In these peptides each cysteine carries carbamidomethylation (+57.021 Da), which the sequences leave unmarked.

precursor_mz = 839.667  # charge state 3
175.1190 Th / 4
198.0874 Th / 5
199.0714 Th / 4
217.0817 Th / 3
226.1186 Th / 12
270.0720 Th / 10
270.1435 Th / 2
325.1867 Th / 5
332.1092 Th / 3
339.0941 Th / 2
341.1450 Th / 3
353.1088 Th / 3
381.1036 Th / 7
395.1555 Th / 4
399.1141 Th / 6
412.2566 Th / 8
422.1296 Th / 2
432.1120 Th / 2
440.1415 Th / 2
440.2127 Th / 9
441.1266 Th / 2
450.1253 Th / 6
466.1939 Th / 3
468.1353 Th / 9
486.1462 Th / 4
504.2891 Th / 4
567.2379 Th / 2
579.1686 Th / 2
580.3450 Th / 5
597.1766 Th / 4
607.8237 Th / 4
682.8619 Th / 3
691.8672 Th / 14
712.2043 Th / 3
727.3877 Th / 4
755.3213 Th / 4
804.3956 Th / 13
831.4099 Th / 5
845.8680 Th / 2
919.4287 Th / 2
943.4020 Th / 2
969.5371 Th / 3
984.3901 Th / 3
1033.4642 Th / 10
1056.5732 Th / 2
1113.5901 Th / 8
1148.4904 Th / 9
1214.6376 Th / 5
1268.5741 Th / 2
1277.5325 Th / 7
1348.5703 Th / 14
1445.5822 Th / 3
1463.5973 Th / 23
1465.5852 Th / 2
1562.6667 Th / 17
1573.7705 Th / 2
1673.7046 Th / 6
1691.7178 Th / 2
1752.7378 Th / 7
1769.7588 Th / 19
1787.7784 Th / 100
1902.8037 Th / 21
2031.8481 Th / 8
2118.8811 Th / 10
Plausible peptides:
1. N(-17.03)GDESEDPQVDAEDNDGNESNKR 70%
Annotation:
y(1)+ 175.12
int. ES-H2O 199.07
int. ES 217.08
int. PQ 226.12
b(3)+ 270.07
int. PQV 325.19
int. DES 332.11
int. DPQ 341.15
b(4)-H2O+ 381.10
b(4)+ 399.11
int. DPQV 440.21
b(5)-H2O+ 468.14
b(5)+ 486.15
y(4)+ 504.29
b(6)-H2O+ 597.18
b(7)-H2O+ 712.20
y(7)+ 804.40
y(15)++ 845.87
y(8)+ 919.43
y(9)+ 1033.46
y(10)+ 1148.49
y(11)+ 1277.53
y(12)+ 1348.57
y(13)-H2O+ 1445.58
y(13)+ 1463.60
y(14)+ 1562.67
y(15)-NH3+ 1673.70
y(16)-H2O+ 1769.76
y(16)+ 1787.78
y(17)+ 1902.80
y(18)+ 2031.85
y(19)+ 2118.88

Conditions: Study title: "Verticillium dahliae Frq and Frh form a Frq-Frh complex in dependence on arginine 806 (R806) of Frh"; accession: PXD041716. Sampled organism(s): Verticillium dahliae JR2. The sample: strain: JR2; material: mycelium; medium: simulated xylem medium; time: 2 days; extract: GFP pull-down eluate. The digest was prepared with trypsin. The mass spectrometer was Q Exactive HF. Charge deconvolution was applied to those fragments whose charge was readable.